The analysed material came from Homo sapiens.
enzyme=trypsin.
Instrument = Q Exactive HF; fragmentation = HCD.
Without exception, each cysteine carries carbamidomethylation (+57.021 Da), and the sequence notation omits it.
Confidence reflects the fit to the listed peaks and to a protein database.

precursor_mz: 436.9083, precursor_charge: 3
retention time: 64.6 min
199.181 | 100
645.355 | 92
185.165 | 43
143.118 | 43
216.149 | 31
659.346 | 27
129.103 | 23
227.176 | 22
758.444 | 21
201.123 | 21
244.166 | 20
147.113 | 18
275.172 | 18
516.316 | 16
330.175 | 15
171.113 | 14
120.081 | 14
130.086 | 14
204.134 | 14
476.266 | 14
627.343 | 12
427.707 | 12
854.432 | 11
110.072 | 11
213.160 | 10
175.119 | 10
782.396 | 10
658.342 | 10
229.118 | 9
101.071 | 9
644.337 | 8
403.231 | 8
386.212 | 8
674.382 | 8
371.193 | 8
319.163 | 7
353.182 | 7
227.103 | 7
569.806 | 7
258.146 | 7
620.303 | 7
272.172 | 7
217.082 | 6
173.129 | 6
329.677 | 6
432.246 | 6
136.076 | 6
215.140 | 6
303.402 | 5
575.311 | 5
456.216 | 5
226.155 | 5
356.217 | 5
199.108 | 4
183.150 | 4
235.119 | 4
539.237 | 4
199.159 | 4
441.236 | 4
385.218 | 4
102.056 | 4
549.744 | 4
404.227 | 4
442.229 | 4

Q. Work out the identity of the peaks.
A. y1 +K (147.113) | y2 +P (244.166) | y7 (782.396) | y8^2+ +V (441.236) | y11^2+ +SGI (569.806) | b2 +AV (171.113) | b3 +S (258.146) | y1-18 (129.103) | y1-17 (130.086) | y2-18 (226.155) | a2 (143.118) | Imm-Q (101.071) | Imm-H (110.072)

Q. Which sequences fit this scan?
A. AVSGIVHMQAAPK (prob. 99%)

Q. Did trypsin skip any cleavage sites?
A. Zero.

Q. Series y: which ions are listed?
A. y1, y2, y7, y8 and y11.